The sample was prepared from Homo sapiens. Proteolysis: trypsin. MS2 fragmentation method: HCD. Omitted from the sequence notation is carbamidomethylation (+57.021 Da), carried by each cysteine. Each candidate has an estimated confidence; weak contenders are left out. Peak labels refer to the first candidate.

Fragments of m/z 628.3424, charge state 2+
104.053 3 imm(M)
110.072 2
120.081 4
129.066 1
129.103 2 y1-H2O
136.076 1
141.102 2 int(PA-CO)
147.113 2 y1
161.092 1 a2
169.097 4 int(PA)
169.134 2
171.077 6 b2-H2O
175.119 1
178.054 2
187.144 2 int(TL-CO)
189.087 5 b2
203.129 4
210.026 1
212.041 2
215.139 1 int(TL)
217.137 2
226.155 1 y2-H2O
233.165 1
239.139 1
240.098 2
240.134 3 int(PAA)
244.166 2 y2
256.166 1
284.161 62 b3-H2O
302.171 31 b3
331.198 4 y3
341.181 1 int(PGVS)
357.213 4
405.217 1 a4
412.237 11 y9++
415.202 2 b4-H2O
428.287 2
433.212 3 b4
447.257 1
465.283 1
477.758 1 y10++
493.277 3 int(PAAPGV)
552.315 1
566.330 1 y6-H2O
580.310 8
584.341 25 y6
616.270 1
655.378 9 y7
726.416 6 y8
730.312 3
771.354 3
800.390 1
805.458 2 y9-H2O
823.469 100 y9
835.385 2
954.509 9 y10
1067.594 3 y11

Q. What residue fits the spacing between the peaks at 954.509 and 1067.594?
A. Gap: 113.085 | Match: leucine or isoleucine (L/I) | Residue mass: 113.084

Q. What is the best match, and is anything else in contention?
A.
  STLMPAAPGVSPK - 99%

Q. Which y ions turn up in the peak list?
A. y1, y2, y3, y6, y7, y8, y9, y10 and y11.

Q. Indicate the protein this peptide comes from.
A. Nuclear factor of activated T-cells, cytoplasmic 1 (NFATC1, O95644), residues 755 to 767.

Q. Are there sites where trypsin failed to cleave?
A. Missed cleavages: none.

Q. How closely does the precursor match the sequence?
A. The calculated m/z is 628.3394, so the error is +4.8 ppm.